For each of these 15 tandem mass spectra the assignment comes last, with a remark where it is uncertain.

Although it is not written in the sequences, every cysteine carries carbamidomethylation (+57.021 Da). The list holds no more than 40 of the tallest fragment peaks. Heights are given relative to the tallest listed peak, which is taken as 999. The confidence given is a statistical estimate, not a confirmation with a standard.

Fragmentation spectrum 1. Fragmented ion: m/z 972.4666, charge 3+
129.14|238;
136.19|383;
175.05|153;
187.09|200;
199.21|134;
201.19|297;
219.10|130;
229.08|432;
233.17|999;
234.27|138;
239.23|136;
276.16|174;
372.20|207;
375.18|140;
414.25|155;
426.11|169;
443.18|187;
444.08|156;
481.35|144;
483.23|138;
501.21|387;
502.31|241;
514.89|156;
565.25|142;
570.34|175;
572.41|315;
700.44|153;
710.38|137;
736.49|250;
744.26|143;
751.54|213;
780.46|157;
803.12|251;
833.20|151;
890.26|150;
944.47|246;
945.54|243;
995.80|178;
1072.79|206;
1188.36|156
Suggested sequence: IDMYADGTQDLMMMIIGAPFKAPQEK with an M+1 precursor
Conf.: 90%
PTMs: none; Calculated monoisotopic mass: 2913.3785 Da; Bonds covered: 7 of 25; Order taken from the database: I1-D2, M3-I16, G17-A18, P19-F20, P23-Q24, E25-K26
Explained peaks:
m/z 276.16: y2 +EK
m/z 501.21: y4 +PQ
m/z 572.41: y5 +A
m/z 700.44: y6 +K
m/z 944.47: y8 +PF
m/z 1072.79: y10 +GA
m/z 229.08: b2 +ID
m/z 129.14: y1-H2O
m/z 483.23: y4-H2O
m/z 201.19: a2
m/z 136.19: imm Y

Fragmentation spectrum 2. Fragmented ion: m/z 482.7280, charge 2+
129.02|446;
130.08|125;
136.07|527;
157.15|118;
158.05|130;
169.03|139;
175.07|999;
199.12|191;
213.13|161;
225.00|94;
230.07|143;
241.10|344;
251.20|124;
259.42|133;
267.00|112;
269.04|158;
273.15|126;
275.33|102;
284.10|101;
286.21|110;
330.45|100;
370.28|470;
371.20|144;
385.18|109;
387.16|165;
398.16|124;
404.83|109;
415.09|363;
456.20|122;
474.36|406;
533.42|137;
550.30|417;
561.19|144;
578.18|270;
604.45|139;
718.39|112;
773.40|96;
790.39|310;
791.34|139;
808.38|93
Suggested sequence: unassigned

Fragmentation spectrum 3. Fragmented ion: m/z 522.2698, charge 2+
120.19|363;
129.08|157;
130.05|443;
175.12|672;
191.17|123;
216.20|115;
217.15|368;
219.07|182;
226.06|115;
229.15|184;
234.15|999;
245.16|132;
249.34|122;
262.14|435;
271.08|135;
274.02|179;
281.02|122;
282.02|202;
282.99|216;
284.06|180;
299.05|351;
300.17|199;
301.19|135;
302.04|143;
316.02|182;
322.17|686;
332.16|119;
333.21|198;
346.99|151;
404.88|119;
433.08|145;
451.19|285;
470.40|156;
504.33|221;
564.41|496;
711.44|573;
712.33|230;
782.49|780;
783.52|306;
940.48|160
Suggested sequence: NFAFLEFR
Conf.: 98%
PTMs: none; Calculated monoisotopic mass: 1042.5236 Da; Bonds covered: 6 of 7; Species: Rattus norvegicus; Order taken from the database: N1-F2
Explained peaks:
m/z 175.12: y1 +R
m/z 322.17: y2 +F
m/z 451.19: y3 +E
m/z 564.41: y4 +L
m/z 282.99: y4²⁺
m/z 711.44: y5 +F
m/z 782.49: y6 +A
m/z 262.14: b2 +NF
m/z 333.21: b3 +A
m/z 245.16: b2-NH3
m/z 234.15: a2
m/z 120.19: imm F
m/z 712.33: y5 M+1
m/z 783.52: y6 M+1

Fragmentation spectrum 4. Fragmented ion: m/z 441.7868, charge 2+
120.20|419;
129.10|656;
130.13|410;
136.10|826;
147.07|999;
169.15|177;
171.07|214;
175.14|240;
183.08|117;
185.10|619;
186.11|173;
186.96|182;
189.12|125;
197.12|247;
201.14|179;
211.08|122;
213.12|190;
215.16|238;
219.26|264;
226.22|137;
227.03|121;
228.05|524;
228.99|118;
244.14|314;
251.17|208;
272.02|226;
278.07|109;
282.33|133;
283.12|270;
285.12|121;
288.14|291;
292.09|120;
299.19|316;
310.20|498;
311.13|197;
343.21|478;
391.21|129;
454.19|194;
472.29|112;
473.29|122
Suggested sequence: VLVVEPVK
Conf.: 50%
Explained peaks:
m/z 147.07: y1 +K
m/z 343.21: y3 +PV
m/z 472.29: y4 +E
m/z 213.12: b2 +VL
m/z 129.10: y1-H2O
m/z 228.05: y2-H2O
m/z 185.10: a2

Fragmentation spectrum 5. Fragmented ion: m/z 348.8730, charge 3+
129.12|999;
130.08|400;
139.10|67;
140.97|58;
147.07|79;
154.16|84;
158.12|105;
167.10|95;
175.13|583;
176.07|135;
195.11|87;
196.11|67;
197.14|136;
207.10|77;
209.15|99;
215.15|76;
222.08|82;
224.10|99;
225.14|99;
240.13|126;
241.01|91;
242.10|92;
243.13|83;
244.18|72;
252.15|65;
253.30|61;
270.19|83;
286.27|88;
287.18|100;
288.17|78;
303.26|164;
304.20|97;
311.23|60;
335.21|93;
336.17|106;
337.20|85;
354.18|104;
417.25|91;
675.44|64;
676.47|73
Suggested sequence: EKLEELKR
Conf.: 60%
Not ruled out: ELKEEIRK (15%)
More than one peptide fits the precursor and some of the fragments.
Explained peaks (first sequence):
m/z 175.13: y1 +R
m/z 303.26: y2 +K
m/z 158.12: y1-NH3
m/z 286.27: y2-NH3
m/z 240.13: b2-H2O
m/z 354.18: b3-NH3

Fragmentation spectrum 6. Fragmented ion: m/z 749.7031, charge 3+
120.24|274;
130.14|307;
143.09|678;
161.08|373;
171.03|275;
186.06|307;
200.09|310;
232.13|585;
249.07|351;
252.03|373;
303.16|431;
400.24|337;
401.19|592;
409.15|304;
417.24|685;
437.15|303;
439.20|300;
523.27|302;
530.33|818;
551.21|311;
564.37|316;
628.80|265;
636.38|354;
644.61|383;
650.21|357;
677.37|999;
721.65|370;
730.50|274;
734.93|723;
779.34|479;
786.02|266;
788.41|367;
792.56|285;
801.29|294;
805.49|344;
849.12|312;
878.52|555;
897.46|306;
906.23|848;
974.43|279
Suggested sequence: LGEHNIYEIEGAEQFIDAAK
Conf.: 40%
Explained peaks:
m/z 849.12: y15²⁺
m/z 906.23: y16²⁺ +N
m/z 650.21: y17³⁺ +H
m/z 171.03: b2 +LG
m/z 437.15: b4 +EH
m/z 551.21: b5 +N
m/z 200.09: y2-H2O
m/z 143.09: a2
m/z 974.43: y17²⁺ or y9-H2O
m/z 120.24: imm F

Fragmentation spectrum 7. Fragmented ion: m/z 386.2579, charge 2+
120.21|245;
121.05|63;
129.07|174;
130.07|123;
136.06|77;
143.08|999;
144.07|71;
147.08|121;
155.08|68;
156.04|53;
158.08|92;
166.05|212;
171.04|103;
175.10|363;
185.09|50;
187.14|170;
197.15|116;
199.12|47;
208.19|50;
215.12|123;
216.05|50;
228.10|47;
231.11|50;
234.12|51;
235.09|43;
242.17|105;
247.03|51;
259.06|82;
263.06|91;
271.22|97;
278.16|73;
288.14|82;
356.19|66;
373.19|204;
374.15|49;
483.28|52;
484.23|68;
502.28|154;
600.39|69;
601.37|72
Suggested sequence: IGVTILR
Conf.: 40%
Explained peaks:
m/z 175.10: y1 +R
m/z 288.14: y2 +L
m/z 502.28: y4 +TI
m/z 601.37: y5 +V
m/z 171.04: b2 +IG
m/z 158.08: y1-NH3
m/z 271.22: y2-NH3
m/z 143.08: a2
m/z 242.17: a3

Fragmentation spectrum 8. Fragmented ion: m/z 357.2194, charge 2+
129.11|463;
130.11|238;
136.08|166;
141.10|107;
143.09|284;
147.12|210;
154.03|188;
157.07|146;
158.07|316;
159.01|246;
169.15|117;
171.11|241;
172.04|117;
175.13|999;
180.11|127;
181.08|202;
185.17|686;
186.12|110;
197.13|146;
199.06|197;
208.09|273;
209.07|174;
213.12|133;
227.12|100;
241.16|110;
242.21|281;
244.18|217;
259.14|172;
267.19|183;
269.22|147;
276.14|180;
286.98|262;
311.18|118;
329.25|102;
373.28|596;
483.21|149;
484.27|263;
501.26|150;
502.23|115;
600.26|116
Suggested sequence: unidentified

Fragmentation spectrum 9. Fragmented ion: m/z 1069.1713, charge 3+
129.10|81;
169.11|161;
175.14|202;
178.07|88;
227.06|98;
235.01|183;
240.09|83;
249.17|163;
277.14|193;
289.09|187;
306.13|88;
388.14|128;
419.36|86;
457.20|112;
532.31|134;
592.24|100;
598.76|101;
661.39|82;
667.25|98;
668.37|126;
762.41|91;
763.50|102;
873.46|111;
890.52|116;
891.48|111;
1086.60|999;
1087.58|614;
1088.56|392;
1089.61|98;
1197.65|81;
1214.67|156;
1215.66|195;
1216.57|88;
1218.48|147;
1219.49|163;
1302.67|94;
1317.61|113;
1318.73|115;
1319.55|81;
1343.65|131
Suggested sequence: unassigned

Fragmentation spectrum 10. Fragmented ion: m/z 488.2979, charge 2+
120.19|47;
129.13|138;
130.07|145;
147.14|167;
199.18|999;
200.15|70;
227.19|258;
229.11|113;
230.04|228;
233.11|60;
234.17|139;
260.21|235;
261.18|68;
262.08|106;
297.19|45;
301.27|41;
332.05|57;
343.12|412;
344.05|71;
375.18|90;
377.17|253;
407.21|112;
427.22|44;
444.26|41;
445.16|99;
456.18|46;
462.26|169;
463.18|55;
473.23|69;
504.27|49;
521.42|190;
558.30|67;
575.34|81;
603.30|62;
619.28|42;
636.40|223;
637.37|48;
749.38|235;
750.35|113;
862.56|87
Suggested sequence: LLLDNFLK
Conf.: 99%
PTMs: none; Calculated monoisotopic mass: 974.5801 Da; Bonds covered: 7 of 7; Species: Rattus norvegicus; Order taken from the database: none
Explained peaks:
m/z 147.14: y1 +K
m/z 260.21: y2 +L
m/z 407.21: y3 +F
m/z 521.42: y4 +N
m/z 636.40: y5 +D
m/z 749.38: y6 +L
m/z 375.18: y6²⁺
m/z 862.56: y7 +L
m/z 227.19: b2 +LL
m/z 129.13: y1-H2O
m/z 130.07: y1-NH3
m/z 504.27: y4-NH3
m/z 619.28: y5-NH3
m/z 199.18: a2
m/z 427.22: a4
m/z 120.19: imm F
m/z 637.37: y5 M+1
m/z 750.35: y6 M+1

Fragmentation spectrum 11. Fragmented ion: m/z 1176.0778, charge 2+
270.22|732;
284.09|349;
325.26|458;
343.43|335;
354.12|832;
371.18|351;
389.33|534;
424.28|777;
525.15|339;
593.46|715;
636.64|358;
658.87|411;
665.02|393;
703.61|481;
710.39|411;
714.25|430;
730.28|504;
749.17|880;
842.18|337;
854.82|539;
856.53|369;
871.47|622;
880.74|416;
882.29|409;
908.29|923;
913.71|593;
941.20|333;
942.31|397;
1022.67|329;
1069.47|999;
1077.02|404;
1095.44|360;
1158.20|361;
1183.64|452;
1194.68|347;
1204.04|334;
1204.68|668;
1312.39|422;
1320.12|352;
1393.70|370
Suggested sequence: no reliable match

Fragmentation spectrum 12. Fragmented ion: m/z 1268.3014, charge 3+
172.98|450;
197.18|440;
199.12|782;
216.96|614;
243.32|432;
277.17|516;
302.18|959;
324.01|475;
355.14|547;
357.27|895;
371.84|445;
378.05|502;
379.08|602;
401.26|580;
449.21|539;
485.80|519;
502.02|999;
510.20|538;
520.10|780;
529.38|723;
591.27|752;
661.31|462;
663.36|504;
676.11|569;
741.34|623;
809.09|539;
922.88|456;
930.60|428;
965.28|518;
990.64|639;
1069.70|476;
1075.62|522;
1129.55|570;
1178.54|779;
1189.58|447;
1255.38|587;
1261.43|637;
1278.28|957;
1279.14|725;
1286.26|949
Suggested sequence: no peptide assigned

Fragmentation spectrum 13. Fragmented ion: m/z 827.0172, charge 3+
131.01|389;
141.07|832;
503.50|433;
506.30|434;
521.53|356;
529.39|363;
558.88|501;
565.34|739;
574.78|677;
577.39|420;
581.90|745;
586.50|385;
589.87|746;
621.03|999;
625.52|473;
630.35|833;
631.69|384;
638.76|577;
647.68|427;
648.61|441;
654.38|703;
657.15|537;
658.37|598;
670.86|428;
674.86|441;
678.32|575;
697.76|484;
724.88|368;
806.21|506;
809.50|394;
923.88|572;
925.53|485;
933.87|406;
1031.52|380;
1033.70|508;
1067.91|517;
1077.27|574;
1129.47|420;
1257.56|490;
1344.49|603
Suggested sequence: SAPASGAAAADQHSQSSCSSDTTER
Conf.: 90%
PTMs: only the fixed ones; Calculated monoisotopic mass: 2478.0313 Da; Bonds covered: 8 of 24; Species: Rattus norvegicus; Order taken from the database: S1-A4, G6-A8, A9-H13, S16-S20, T22-R25
Explained peaks:
m/z 506.30: y4
m/z 621.03: y5 +D
m/z 1129.47: y10
m/z 565.34: y10²⁺
m/z 1257.56: y11 +Q
m/z 1344.49: y12 +S
m/z 933.87: y17²⁺
m/z 1033.70: y20²⁺ +GAA
m/z 1077.27: y21²⁺ +S
m/z 141.07: b2-H2O
m/z 131.01: a2

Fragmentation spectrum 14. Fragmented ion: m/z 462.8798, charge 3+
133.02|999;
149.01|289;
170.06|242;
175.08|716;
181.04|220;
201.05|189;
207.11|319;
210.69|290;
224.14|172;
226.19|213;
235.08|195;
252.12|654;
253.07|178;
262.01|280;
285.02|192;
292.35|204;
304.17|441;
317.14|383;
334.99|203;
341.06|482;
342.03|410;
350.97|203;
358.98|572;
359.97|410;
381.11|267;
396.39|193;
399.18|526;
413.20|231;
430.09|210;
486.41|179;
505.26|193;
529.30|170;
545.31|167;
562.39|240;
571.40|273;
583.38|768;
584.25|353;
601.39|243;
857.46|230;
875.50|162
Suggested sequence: unidentified

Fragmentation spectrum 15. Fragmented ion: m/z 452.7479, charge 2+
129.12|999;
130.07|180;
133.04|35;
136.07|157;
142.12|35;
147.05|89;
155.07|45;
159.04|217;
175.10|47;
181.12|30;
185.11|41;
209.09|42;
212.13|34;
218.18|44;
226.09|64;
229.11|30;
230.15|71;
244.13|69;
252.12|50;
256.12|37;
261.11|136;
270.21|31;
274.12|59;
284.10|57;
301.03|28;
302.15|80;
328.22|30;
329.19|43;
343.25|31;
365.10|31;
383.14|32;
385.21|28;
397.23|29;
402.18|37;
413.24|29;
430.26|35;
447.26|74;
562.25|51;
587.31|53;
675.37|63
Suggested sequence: TKIDWNK
Conf.: 95%
PTMs: none; Calculated monoisotopic mass: 903.4814 Da; Bonds covered: 6 of 6; Order taken from the database: none
Explained peaks:
m/z 147.05: y1 +K
m/z 261.11: y2 +N
m/z 447.26: y3 +W
m/z 562.25: y4 +D
m/z 675.37: y5 +I
m/z 402.18: y6²⁺ +K
m/z 230.15: b2 +TK
m/z 343.25: b3 +I
m/z 129.12: y1-H2O
m/z 244.13: y2-NH3
m/z 212.13: b2-H2O
m/z 159.04: imm W

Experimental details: Organism of origin: Rattus norvegicus. E18 rat cortical neurons (7 DIV) lysed; GST-14-3-3ε WT or K49E pull-down with FC-A, FC-NCPC or ethanol; acid elution, tryptic digestion, StageTip desalting; nanoLC Orbitrap Fusion DDA, HCD, ion-trap MS2. The sample was digested using trypsin. For these measurements the instrument was Orbitrap Fusion. Fragment m/z values are accurate only to about 0.5.